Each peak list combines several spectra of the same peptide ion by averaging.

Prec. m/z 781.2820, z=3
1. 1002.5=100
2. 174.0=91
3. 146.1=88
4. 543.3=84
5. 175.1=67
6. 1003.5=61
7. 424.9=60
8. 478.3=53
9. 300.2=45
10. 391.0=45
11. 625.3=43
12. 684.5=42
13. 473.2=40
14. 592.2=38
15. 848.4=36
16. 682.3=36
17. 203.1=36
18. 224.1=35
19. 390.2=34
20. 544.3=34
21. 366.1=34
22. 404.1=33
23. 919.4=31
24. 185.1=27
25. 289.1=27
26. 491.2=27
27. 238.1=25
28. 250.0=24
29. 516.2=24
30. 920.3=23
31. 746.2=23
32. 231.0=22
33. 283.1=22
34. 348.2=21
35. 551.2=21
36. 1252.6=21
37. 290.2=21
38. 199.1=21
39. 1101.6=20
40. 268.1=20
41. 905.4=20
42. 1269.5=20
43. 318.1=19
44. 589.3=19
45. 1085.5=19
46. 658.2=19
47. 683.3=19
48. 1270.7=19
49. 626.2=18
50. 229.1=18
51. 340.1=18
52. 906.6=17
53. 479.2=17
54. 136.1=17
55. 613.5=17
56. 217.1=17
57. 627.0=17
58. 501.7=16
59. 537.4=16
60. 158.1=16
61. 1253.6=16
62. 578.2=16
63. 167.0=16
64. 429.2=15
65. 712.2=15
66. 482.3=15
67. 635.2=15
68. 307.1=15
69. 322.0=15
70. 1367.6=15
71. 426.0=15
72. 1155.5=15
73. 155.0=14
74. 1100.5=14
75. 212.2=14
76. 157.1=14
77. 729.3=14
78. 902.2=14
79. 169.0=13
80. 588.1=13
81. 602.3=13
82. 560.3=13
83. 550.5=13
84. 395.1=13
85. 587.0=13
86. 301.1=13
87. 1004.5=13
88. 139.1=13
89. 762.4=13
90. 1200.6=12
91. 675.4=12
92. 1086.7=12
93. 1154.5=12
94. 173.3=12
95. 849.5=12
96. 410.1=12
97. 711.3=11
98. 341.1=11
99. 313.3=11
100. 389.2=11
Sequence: MDDSENNAPST[+79.9663]PGS[+79.9663]PGFSTDR (confidence 75%); or MDDSENNAPS[+79.9663]TPGS[+79.9663]PGFSTDR (confidence 10%); or MDDS[+79.9663]ENNAPSTPGS[+79.9663]PGFSTDR (confidence 10%)
Too few site-determining ions to place the modification firmly.
Fragment matches, assuming the first:
ion	m/z
y1+	175.1
y2+	290.2
y4+	478.3
y5+	625.3
y5++	313.3
y6+	682.3
y7++	390.2
y10+	1100.5
y10++	551.2
b5+	578.2
y1-H2O+	157.1
y8-H3PO4+	848.4
y8-H3PO4++	424.9
y9-H3PO4+	905.4
y11-H3PO4++	592.2
y13-H3PO4+	1367.6
b2-H2O+	229.1
y13-H3PO4++ or y12++	684.5
y4+ M+1	479.2
y5+ M+1	626.2
y6+ M+1	683.3
y8-H3PO4+ M+1	849.5

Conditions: Sample origin: Zea mays. Fragment ions were generated by HCD. Low-resolution MS/MS; allow 0.5 m/z on fragment masses.